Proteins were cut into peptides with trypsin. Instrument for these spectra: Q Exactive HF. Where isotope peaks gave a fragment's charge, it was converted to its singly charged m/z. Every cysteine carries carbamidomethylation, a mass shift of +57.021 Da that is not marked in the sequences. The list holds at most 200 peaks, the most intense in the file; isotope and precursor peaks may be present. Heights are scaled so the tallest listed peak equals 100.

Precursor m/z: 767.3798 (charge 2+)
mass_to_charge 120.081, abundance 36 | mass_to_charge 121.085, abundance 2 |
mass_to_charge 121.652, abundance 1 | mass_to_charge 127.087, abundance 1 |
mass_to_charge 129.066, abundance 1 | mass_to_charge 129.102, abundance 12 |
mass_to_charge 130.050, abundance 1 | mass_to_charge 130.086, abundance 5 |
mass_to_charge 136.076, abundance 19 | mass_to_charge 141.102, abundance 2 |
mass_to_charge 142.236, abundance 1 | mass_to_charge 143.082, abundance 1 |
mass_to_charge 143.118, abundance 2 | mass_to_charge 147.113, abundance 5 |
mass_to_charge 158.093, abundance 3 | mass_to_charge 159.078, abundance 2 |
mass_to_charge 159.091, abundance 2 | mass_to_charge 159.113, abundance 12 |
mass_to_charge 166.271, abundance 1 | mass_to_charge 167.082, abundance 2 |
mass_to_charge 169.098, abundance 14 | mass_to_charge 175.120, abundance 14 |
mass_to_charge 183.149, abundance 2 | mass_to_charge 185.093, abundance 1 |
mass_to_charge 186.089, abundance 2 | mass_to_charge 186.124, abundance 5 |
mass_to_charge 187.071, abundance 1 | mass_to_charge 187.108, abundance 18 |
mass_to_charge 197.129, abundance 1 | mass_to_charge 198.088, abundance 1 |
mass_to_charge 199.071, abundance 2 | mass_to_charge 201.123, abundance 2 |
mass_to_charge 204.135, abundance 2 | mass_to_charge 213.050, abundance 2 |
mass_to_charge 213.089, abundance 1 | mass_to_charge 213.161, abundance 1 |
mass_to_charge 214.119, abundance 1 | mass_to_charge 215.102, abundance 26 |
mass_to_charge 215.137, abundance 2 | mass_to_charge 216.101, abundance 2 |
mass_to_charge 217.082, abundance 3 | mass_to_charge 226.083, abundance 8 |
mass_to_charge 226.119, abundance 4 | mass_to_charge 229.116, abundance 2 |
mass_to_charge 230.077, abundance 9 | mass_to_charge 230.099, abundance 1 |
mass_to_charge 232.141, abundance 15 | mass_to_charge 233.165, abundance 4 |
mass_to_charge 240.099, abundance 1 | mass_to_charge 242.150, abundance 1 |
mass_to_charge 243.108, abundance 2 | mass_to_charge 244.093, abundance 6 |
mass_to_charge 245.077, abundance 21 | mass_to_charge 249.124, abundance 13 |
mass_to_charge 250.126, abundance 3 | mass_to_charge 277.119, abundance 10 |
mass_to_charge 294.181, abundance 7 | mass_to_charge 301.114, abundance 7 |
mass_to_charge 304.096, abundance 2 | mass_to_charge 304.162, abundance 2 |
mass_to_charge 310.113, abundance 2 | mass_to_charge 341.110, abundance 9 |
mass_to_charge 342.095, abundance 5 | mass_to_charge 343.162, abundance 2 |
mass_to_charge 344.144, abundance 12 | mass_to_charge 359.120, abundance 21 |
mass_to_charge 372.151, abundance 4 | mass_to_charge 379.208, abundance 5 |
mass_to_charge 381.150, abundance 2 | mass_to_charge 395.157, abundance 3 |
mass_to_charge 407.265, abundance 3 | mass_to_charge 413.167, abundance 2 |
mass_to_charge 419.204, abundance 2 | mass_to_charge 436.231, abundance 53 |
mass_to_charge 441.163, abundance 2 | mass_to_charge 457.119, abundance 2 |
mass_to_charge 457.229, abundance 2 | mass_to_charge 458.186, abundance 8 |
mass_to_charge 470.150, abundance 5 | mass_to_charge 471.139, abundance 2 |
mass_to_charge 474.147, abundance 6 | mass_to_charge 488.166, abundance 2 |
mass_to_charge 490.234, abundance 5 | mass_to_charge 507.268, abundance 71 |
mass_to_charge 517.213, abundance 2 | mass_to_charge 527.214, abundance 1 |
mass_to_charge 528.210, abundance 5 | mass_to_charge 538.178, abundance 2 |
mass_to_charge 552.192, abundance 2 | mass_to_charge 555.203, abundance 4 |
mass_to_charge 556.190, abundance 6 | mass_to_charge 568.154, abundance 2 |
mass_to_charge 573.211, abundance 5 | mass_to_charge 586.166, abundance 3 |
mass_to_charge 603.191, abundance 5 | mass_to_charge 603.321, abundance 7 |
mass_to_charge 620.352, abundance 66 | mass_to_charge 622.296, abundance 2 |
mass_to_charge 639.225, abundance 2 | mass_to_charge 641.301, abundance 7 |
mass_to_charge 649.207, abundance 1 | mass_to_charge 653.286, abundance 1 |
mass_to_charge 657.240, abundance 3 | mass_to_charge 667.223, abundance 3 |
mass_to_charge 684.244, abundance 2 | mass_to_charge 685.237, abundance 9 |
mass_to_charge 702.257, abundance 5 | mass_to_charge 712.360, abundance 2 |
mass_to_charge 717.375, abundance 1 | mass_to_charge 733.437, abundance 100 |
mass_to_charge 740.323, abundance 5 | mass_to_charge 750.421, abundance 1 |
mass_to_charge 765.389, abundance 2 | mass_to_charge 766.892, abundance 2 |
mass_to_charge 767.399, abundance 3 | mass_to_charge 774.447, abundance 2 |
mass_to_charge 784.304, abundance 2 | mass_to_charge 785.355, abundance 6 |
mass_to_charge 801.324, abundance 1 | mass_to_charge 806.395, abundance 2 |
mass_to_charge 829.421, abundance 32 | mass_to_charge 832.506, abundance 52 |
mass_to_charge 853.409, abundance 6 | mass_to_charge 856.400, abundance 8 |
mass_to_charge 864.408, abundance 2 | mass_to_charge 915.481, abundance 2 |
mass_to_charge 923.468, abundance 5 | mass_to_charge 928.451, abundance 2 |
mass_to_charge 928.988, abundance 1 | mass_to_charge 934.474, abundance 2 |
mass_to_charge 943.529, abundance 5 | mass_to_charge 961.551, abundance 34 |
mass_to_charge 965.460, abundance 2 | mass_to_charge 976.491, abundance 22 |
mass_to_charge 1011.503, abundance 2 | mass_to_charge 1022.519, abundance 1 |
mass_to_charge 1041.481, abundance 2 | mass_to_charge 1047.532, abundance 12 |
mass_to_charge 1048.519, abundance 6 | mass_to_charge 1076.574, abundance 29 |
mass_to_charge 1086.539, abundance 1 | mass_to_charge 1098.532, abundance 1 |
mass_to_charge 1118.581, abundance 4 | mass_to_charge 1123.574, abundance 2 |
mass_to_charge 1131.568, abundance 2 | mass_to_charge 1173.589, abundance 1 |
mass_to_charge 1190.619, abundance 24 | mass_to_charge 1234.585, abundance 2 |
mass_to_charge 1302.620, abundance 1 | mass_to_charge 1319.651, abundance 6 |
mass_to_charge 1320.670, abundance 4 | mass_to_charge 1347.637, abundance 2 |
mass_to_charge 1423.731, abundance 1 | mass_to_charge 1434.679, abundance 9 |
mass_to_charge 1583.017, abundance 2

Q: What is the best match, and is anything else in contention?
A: VDENDEVLLAGFGR, 99%

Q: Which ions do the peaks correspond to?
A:
120.08: imm(F)
121.09: imm(F) isotope
129.07: AG internal
158.09: y1-NH3+
175.12: y1+
187.11: a2+
201.12: EV-CO internal
213.16: VL internal
215.10: b2+
217.08: DE-CO internal
226.08: EN-H2O internal
229.12: EV internal
230.08: ND internal
232.14: y2+
242.15: LAG internal
244.09: EN internal
245.08: DE internal
341.11: DEN-H2O internal
344.14: b3+
359.12: DEN internal
379.21: y3+
419.20: y4-NH3+
436.23: y4+
441.16: b4-NH3+
457.23: DEVL internal
458.19: b4+
474.15: DEND internal
488.17: ENDE internal
490.23: y5-NH3+
507.27: y5+
555.20: b5-H2O+
556.19: b5-NH3+
573.21: b5+
603.32: y6-NH3+
620.35: y6+
684.24: b6-H2O+
685.24: b6-NH3+
702.26: b6+
733.44: y7+
784.30: b7-NH3+
801.32: b7+
832.51: y8+
943.53: y9-H2O+
961.55: y9+
1076.57: y10+
1098.53: b10+
1173.59: y11-NH3+
1190.62: y11+
1302.62: b12+
1319.65: y12+
1434.68: y13+

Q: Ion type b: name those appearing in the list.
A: b2, b3, b4, b5, b6, b7, b10 and b12.

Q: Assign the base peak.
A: The annotation at m/z 733.437 is y7+, which stands for the last 7 residues (LLAGFGR), charge 1+.

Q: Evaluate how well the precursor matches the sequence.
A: With a calculated m/z of 767.3808, the error comes to -1.3 ppm.